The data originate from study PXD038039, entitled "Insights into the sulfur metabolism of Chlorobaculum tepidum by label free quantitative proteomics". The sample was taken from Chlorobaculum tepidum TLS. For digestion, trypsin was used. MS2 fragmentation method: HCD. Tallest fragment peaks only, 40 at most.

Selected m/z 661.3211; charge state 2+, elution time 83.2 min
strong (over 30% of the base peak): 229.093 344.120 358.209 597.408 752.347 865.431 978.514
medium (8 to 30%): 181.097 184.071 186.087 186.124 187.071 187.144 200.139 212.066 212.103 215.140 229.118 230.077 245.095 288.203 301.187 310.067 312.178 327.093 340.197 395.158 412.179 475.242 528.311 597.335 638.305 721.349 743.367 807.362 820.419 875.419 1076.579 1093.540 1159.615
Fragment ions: 312.18 = y2, 475.24 = y3, 638.31 = y4, 752.35 = y5, 865.43 = y6, 978.51 = y7, 1093.54 = y8, 229.09 = b2, 344.12 = b3, 212.07 = b2-NH3, 327.09 = b3-NH3, 229.12 = int. DL, 230.08 = int. ND
Proposed peptide: NNDLLNYYHR
Posterior probability: 0.90
Other candidates: none close
Mods: none; Monoisotopic mass: 1320.6211 Da; Precursor error: +5.0 ppm; Explained intensity: 45%; Bond coverage: 7 of 9; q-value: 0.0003; Observed mass: 1320.628 Da; Residues whose order the peaks leave open: H9-R10